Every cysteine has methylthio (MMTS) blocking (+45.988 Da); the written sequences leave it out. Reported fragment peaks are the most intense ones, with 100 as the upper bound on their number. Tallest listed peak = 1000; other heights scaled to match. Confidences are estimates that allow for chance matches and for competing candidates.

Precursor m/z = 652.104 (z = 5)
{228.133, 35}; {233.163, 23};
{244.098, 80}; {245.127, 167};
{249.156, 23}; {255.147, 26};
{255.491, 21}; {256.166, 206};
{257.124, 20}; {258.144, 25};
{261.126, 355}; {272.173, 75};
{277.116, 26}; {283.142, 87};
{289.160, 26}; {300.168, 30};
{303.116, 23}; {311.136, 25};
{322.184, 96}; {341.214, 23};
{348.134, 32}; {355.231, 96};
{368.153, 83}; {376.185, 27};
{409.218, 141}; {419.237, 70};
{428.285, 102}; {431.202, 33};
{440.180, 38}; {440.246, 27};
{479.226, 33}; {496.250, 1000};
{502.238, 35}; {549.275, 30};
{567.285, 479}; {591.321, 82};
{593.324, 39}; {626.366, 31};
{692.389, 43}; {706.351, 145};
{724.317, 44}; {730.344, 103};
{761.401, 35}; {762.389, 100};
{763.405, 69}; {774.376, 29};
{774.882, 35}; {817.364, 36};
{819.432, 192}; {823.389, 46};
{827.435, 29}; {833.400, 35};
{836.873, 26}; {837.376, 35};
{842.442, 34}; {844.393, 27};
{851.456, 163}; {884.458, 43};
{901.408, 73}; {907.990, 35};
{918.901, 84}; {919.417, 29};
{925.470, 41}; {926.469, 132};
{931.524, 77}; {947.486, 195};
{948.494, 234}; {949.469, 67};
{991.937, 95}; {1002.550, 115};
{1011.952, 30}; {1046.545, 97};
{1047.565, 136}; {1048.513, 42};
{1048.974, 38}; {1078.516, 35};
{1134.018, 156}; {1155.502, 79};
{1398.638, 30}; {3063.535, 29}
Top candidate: IM(+15.99)PFWAGAEHHDLHHHYFIGNYASSFR - highly likely, 90%
Modified residues: oxidation on M2; Chemical formula: C152H202N42O38S; Theoretical neutral mass: 3255.4886 Da; Explained intensity: 34%; Bond coverage: 8 of 26
Peak annotations: 322.18 is y2, 409.22 is y3, 496.25 is y4, 567.29 is y5, 730.34 is y6, 844.39 is y7, 901.41 is y8, 261.13 is b2, 479.23 is y4-NH3, 549.28 is y5-H2O

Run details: Sample source (organism): Saccharomyces cerevisiae. Recorded for this sample: material: whole cell lysate, affinity pulldown eluate; medium: YPD; time: mid-exponential phase. The peptides result from digestion with trypsin. Tandem mass spectra were obtained on Q Exactive.